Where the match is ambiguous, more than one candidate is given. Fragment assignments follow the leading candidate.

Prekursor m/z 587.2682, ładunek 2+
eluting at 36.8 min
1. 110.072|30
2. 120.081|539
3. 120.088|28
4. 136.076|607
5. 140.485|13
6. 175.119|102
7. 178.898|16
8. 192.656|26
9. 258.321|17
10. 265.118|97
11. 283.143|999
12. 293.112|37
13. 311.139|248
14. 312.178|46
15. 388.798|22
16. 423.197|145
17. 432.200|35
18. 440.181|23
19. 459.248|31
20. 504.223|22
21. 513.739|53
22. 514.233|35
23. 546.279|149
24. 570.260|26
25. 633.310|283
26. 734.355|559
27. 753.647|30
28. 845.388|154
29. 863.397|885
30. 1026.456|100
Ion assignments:
- imm H, 110.07
- imm F, 120.08
- imm Y, 136.08
- y1, 175.12
- int. YE-CO, 265.12
- a2, 283.14
- int. YE, 293.11
- b2, 311.14
- y2, 312.18
- y7-H2O++, 423.20
- y7++, 432.20
- b3, 440.18
- y3, 459.25
- y8++, 513.74
- y4, 546.28
- y5, 633.31
- y6, 734.36
- y7-H2O, 845.39
- y7, 863.40
- y8, 1026.46
Likeliest peptide: FYETSSFHR, 99%
Modified residues: none
Bond coverage: 8 of 8
Protein match: Lecithin retinol acyltransferase (LRAT, O95237)
Protein positions: 39-47
Organism: Homo sapiens
Residues the ladder does not order: none

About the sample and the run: Species sampled: Homo sapiens. Precursors were fragmented using HCD.